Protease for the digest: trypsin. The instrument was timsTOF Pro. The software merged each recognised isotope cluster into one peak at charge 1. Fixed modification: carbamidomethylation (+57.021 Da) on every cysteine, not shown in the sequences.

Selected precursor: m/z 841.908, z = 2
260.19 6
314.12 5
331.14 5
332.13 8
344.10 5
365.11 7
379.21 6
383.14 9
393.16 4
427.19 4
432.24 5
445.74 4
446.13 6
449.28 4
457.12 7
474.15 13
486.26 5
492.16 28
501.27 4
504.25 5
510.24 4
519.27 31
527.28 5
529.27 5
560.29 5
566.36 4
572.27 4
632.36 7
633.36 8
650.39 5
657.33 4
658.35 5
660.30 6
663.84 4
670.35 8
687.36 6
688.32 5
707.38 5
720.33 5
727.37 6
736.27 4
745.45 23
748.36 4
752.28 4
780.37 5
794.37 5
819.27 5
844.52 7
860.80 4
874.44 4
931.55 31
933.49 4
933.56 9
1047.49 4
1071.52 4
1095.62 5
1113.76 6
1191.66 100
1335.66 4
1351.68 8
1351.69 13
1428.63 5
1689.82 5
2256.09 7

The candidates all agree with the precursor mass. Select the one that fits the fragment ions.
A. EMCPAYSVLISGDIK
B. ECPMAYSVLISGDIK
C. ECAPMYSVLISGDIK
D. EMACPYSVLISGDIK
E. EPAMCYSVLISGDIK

Answer: D
The number of matched b and y ions is 8 for A, 8 for B, 8 for C, 12 for D and 8 for E.

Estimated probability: 99%
Peak labels: y2 260.19 | b3-H2O 314.12 | b3 332.13 | y4 432.24 | b4-H2O 474.15 | b4 492.16 | y5-H2O 501.27 | y5 519.27 | y6 632.36 | y7 745.45 | b6 752.28 | y8 844.52 | y9 931.55 | y11 1191.66 | y12 1351.69